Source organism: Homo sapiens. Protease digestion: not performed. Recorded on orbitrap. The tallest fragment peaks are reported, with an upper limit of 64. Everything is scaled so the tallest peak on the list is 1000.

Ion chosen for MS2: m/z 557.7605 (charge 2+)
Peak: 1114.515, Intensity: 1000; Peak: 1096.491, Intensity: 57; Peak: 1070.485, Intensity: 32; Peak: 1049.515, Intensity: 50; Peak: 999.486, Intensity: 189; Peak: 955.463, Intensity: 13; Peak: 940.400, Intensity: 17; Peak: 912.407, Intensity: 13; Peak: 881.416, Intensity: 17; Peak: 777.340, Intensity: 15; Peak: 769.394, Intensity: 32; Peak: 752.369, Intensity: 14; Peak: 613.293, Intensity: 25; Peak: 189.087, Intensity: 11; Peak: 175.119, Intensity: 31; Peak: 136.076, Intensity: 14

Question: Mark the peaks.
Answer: y1 +R 175.12, y5 613.29, y6 +R 769.39, y8 +TE 999.49, b7 777.34, b8 +Y 940.40, y6-NH3 752.37, y7-NH3 881.42, a2 189.09, a8 912.41, parent 1114.52, imm Y 136.08

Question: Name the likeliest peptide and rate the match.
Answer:
* DTERSSTYR, 99%

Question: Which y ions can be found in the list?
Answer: y1, y5, y6 and y8.

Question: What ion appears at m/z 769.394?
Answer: m/z 769.394 represents y6, namely the last 6 residues (RSSTYR), charge 1+.